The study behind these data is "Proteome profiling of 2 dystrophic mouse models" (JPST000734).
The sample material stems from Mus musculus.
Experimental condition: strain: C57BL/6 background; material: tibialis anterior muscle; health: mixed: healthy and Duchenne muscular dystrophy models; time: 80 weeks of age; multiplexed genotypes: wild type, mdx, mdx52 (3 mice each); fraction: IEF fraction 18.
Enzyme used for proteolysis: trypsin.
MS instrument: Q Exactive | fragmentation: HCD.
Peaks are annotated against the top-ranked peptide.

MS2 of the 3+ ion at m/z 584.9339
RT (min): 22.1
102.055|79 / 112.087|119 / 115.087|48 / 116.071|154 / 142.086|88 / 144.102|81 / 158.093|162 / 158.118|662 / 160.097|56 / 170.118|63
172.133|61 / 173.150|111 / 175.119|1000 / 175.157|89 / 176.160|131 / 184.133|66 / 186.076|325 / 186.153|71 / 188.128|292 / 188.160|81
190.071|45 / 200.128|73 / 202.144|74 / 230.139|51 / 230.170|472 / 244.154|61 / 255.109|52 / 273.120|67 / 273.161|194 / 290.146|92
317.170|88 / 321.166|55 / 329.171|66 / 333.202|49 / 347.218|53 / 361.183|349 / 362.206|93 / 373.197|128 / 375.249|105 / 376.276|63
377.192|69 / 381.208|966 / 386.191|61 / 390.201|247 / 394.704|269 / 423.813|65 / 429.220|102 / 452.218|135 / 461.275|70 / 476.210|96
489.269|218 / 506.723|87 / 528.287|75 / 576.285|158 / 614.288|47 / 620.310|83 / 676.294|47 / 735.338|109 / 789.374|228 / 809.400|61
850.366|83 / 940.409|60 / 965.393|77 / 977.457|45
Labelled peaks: 102.055 Imm-E | 112.087 Imm-R-17 | 158.093 y1-17 | 175.119 y1 | 230.170 intact tag | 273.120 y2-17 | 273.161 y4^2 | 290.146 y2 | 329.171 y5-17^2 | 362.206 a1 | 386.191 y6-17^2 | 390.201 b1 | 394.704 y6^2 | 429.220 y3-17 | 452.218 y7^2 | 461.275 a2 | 489.269 b2 | 528.287 y4-17 | 620.310 b3 | 735.338 b4 | 850.366 b5 | 965.393 b6
Best candidate: [+229.1629]-C[+57.0215]VMDDDNEVRDR
Match confidence: 99%
Alternatives: none found
Calculated monoisotopic mass: 1751.7770 Da | Precursor error: +1.7 ppm | Bonds covered: 9 of 11 | Protein match: Coatomer subunit gamma-1 (Copg1, Q9QZE5) | Position in protein: 516-527 | Stretches of unproven order: N7-E8, V9-R10